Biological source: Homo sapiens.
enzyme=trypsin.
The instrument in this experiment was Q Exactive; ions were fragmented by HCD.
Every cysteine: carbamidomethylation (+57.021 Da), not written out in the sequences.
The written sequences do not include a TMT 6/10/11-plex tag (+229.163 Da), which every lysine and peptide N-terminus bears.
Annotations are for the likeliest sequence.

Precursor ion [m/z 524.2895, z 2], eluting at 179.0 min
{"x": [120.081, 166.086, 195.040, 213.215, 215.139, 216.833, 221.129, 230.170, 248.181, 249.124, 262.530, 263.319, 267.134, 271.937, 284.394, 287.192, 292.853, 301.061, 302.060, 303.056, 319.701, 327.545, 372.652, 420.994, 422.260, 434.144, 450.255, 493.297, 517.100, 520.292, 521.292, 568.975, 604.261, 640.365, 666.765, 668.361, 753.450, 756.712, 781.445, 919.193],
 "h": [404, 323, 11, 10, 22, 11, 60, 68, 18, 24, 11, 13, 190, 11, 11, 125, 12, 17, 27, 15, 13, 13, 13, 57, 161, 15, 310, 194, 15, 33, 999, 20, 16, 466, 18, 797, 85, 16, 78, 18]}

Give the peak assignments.
ion	m/z
y1 +F	166.086
y2 +T	267.134
b1 +G	287.192
b2 +Y	450.255
b3 +A	521.292
b4 +F	668.361
b5 +I	781.445
y2-H2O	249.124
a2	422.260
a3	493.297
a4	640.365
a5	753.450
internal-IT	215.139
immonium F	120.081
whole tag	230.170

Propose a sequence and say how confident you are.
GYAFITF (prob. 0.99)